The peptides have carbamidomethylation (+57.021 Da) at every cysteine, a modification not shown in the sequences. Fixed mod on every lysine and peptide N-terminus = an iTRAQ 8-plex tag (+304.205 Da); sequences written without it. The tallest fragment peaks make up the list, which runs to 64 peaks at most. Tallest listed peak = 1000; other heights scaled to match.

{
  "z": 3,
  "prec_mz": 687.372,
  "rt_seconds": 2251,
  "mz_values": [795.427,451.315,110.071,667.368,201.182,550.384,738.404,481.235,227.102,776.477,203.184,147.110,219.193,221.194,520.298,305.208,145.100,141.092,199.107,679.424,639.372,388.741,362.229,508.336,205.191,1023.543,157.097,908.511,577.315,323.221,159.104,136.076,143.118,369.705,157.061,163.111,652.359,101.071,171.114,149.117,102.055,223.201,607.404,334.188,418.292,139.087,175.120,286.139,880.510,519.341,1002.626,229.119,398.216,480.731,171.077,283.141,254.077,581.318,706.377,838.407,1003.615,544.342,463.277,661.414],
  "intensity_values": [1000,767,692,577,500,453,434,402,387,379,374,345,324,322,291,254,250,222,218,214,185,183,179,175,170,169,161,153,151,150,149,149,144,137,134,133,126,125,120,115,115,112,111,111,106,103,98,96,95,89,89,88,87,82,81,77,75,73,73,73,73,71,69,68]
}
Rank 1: GTGFAGIDSSSPEVK
ID confidence: high
PTMs: only the fixed ones; Molecular formula: C76[13C]14H146N22[15N]2O30; Theoretical neutral mass: 2059.1047 Da; Backbone bonds with an ion: 12 of 14; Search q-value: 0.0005; Observed mass: 2059.094 Da
Ion assignments: b6+ at 795.43 | y1+ at 451.32 | b4+ at 667.37 | y2+ at 550.38 | b5+ at 738.40 | y4+ at 776.48 | b3+ at 520.30 | whole tag at 305.21 | y3+ at 679.42 | a4+ at 639.37 | y4++ at 388.74 | b1+ at 362.23 | b8+ at 1023.54 | b7+ at 908.51 | imm(E) at 102.06 | int. GID at 286.14 | a7+ at 880.51 | b2+ at 463.28 | y3-H2O+ at 661.41

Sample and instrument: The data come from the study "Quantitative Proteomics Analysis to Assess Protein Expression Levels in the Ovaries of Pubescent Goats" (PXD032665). Organism of origin: Capra hircus. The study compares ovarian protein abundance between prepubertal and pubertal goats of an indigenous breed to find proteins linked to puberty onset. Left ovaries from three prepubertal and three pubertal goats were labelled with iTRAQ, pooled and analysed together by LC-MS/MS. Conditions of this sample: strain: Anhui white goat; material: ovary; itraq mix: prepubertal and pubertal ovaries. The enzyme used for digestion was trypsin. MS/MS acquired on Q Exactive HF.